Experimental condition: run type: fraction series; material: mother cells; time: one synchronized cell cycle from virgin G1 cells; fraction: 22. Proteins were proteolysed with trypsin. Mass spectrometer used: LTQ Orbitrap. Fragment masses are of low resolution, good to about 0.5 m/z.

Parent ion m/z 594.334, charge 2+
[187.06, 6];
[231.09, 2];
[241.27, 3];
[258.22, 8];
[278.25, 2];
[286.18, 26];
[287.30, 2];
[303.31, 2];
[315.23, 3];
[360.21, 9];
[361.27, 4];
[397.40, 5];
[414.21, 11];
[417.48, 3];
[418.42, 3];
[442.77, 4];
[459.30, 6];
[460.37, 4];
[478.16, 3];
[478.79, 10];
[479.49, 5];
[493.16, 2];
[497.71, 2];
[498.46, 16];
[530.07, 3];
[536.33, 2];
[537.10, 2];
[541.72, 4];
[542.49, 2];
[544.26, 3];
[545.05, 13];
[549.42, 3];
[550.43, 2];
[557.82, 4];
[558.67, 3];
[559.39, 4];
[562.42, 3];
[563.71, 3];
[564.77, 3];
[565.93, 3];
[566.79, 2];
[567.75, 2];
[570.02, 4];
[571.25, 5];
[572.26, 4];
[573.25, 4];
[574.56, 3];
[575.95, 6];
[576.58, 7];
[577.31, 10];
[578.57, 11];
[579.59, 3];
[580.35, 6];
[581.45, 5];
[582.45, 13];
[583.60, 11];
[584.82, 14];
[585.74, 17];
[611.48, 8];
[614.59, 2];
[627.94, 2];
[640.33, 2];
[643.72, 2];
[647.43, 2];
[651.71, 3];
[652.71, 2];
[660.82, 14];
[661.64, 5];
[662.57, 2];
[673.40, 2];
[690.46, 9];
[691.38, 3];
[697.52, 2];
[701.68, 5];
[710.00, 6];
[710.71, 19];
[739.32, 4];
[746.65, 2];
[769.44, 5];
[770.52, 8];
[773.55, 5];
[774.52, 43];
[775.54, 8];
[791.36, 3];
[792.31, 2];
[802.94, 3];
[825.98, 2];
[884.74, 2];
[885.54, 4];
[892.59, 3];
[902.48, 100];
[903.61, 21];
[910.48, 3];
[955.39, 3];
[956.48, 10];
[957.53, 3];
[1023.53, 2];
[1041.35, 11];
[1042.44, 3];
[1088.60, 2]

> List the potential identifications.
1) VWQYITLMK(+6.02) 0.99

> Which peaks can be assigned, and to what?
y4 at 498.46 | y5 at 611.48 | y6 at 774.52 | y7 at 902.48 | y8 at 1088.60 | y8++ at 545.05 | b2 at 286.18 | b3 at 414.21 | b4 at 577.31 | b5 at 690.46 | b6 at 791.36 | y7-NH3 at 885.54 | b4-H2O at 559.39 | b5-NH3 at 673.40 | a2 at 258.22 | b5 13C at 691.38 | y6 13C at 775.54 | b6 13C at 792.31 | y7 13C at 903.61

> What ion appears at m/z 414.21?
The ion at m/z 414.21 is b3, corresponding to the first 3 residues (VWQ), charge 1+.